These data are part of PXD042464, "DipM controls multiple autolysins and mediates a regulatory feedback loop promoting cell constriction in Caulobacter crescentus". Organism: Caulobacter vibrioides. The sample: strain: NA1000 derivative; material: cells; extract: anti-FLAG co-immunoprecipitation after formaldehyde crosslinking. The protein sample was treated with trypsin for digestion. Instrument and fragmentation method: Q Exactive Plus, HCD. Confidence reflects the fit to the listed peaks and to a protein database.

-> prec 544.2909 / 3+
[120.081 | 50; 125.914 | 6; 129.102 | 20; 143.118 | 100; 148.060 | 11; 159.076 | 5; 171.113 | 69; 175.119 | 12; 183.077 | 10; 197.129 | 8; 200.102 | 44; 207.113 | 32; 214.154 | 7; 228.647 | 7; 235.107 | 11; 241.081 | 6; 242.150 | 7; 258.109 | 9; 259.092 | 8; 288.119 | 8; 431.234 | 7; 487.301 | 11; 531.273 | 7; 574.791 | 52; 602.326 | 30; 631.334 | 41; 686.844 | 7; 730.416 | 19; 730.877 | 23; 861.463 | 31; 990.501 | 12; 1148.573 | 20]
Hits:
1. GLAQISAEMKDLAQR (prob. 99%)
Modified residues: none; Formula: C68H119N21O23S; Theoretical neutral mass: 1629.8508 Da; Matched intensity: 74%; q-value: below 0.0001; Protein: Acetyltransferase component of pyruvate dehydrogenase complex (CCNA_01803, A0A0H3C893); Residues: 316-330; Species: Caulobacter vibrioides; Measured neutral mass: 1629.851 Da
Peak labels: a2 = 143.118; int(SA) = 159.076; b2 = 171.113; y1 = 175.119; int(AQ) = 200.102; a3 = 214.154; b3 = 242.150; int(SAE) = 288.119; y7^2+ = 431.234; y4 = 487.301; y9^2+ = 531.273; y10^2+ = 574.791; y5 = 602.326; y11^2+ = 631.334; y12-17^2+ = 686.844; y6 = 730.416; y13^2+ = 730.877; y7 = 861.463; y8 = 990.501; y10 = 1148.573